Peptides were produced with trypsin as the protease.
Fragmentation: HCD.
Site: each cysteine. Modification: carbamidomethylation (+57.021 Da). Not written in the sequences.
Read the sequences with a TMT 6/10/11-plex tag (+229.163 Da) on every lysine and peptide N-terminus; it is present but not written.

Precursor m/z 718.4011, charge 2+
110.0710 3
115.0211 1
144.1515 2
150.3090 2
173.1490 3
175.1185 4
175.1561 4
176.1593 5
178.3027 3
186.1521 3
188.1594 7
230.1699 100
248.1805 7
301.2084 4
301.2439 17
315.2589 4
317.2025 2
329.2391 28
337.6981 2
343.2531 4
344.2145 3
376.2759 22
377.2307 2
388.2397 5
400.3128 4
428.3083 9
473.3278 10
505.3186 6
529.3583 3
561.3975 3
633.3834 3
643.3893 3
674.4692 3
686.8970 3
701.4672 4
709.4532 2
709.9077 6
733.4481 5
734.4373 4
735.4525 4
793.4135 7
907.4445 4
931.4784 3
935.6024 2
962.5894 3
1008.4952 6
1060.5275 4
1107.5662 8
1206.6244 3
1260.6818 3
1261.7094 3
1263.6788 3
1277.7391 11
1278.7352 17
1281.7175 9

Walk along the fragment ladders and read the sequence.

The precursor ion at m/z 718.4011 carries charge 2+, so its neutral mass is 1434.788 Da.

The y ions, taken from the C-terminus, build up from water plus a proton (19.018):
y1 376.2759: +357.2581 = K(+229.16)
y2 505.3186: +129.0427 = E
y3 633.3834: +128.0648 = Q
y4 793.4135: +160.0301 = C(+57.02)
y5 907.4445: +114.0310 = N
y6 1008.4952: +101.0507 = T
y7 1107.5662: +99.0710 = V
Last y -> MH+ (whole peptide): 328.23 = V with the terminal +229.16

b ladder, starting at 1.007 for a proton, read from the N-terminus:
b1 329.2391: +328.2318 = V with the terminal +229.16
b2 428.3083: +99.0692 = V
b3 529.3583: +101.0500 = T
b4 643.3893: +114.0310 = N
b6 931.4784: +288.0891 = a gap, perhaps C(+57.02) + Q
b7 1060.5275: +129.0491 = E
How far from the last b ion to MH+ minus water? 357.26 = K(+229.16)

Match = VVTNCQEK, mass (calc.) = 1434.791 Da.

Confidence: 99%
Matched peaks:
- 230.1699: tag ion
- 329.2391: b1
- 376.2759: y1
- 301.2439: a1
- 428.3083: b2
- 1107.5662: y7
- 793.4135: y4
- 505.3186: y2
- 1008.4952: y6
- 400.3128: a2
- 907.4445: y5
- 1060.5275: b7
- 529.3583: b3
- 633.3834: y3
- 643.3893: b4
- 931.4784: b6